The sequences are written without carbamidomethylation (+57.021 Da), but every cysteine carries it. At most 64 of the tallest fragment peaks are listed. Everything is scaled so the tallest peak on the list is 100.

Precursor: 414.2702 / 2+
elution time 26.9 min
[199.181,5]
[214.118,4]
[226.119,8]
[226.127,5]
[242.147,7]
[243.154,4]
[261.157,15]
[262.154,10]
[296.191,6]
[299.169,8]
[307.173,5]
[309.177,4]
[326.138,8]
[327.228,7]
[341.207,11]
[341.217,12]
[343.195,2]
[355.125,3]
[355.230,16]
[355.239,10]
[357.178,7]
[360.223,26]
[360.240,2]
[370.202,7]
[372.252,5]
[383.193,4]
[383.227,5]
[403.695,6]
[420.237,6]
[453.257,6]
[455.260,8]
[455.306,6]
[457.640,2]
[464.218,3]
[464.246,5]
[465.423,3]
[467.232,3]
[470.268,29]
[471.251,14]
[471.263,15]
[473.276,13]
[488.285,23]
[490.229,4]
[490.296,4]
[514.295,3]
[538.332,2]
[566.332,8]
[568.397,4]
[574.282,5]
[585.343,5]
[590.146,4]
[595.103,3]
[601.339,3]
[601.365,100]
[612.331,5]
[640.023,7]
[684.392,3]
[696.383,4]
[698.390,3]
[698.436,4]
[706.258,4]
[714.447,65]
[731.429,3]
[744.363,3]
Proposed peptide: ILLQVNK
Assignment confidence: very high
PTMs: none
Chemical formula: C38H70N10O10
Monoisotopic mass: 826.5276 Da
Error: -2.2 ppm
Intensity explained: 52%
Protein: Release factor glutamine methyltransferase (prmC, Q9A9T7)
Residues: 84-90
Precursor neutral mass: 826.526 Da
Stretches of unproven order: N6-K7
Fragment assignments: 601.365 [y5] | 714.447 [y6] | 470.268 [y4-H2O] | 360.223 [y3] | 488.285 [y4] | 261.157 [y2] | 471.251 [y4-NH3] | 341.217 [internal LQV] | 455.260 [internal LQVN] | 242.147 [internal LQ] | 199.181 [a2] | 214.118 [internal VN] | 343.195 [y3-NH3]

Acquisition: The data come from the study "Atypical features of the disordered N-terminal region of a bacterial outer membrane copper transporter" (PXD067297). Organism: Caulobacter vibrioides NA1000. Sample conditions: strain: NA1000; medium: PYE. The peptides result from digestion with trypsin. The mass spectrometer was timsTOF Pro.